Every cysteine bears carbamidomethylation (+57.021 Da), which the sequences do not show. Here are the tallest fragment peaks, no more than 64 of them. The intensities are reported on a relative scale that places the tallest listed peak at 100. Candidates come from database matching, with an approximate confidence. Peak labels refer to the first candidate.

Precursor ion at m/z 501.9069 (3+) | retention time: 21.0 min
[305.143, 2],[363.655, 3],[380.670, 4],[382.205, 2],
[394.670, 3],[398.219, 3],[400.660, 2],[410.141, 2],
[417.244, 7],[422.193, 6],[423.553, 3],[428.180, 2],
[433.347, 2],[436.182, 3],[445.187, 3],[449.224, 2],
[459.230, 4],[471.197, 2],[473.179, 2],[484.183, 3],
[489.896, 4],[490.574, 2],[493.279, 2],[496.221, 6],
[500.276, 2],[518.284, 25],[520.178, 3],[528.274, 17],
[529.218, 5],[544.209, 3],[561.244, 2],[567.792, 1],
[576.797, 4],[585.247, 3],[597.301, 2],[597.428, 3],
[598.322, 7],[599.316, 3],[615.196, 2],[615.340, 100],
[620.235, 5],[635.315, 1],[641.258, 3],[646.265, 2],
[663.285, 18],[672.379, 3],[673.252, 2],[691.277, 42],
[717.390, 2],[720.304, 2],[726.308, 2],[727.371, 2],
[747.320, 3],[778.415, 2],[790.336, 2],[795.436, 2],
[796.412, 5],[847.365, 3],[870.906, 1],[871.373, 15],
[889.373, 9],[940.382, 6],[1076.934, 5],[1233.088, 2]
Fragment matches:
417.244: y(3) +LER
518.284: y(4) +T
615.340: y(5) +P
471.197: b(4)
691.277: b(6) +GY
394.670: b(7) 2+ +P
889.373: b(8) +T
445.187: b(8) 2+
500.276: y(4)-H2O
598.322: y(5)-NH3
795.436: y(7)-H2O
796.412: y(7)-NH3
398.219: y(7)-H2O 2+
576.797: y(10)-H2O 2+
871.373: b(8)-H2O
436.182: b(8)-H2O 2+
663.285: a(6)
Candidate: AFDHGYPTPTLER, firm
Mods: none; Monoisotopic mass: 1502.7154 Da; Explained intensity: 63%; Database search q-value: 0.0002; Source protein: UDP-galactopyranose mutase (PDIGIT_LOCUS7641, A0A9W4XN45); Organism: Periconia digitata; Observed mass: 1502.699 Da; Residues the ladder does not order: A1-H4, G5-Y6, L11-R13

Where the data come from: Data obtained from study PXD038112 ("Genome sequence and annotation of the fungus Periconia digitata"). Material from Periconia digitata was analysed. Sample details: strain: Y3 (CNCM I-4278); material: mycelium. Digestion of the proteins employed trypsin. Mass spectrometer used: timsTOF Pro.